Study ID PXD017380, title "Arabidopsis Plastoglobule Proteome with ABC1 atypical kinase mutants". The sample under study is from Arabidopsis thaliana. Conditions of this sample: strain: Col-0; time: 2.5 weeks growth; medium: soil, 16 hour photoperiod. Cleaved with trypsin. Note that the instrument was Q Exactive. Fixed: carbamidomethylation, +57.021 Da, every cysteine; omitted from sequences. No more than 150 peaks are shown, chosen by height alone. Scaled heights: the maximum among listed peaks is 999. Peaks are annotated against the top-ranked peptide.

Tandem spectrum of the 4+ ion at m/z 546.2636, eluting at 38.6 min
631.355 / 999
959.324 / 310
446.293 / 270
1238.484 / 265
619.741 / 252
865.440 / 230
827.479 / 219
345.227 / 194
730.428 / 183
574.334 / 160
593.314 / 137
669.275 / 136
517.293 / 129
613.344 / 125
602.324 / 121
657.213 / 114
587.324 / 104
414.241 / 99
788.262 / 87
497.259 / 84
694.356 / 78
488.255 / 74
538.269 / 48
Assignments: y3 at 345.23, y6 at 574.33, y7 at 631.36, y8 at 730.43, y9 at 827.48, y9++ at 414.24, b6 at 657.21, b7 at 788.26, b9 at 959.32, y7-H2O at 613.34, b12-H2O at 1238.48
Top candidate: GM(ox)DVVDMGNPLSVPVGGATLGR and an aluminium ion in place of three protons (+23.958 Da), position not fixed by the fragments (0.35) or GMDVVDM(ox)GNPLSVPVGGATLGR with an aluminium ion in place of three protons (+23.958 Da); the site is not settled (0.05) or something unlisted (0.60)
These differ only in where the modification sits.
Observed mass: 2181.025 Da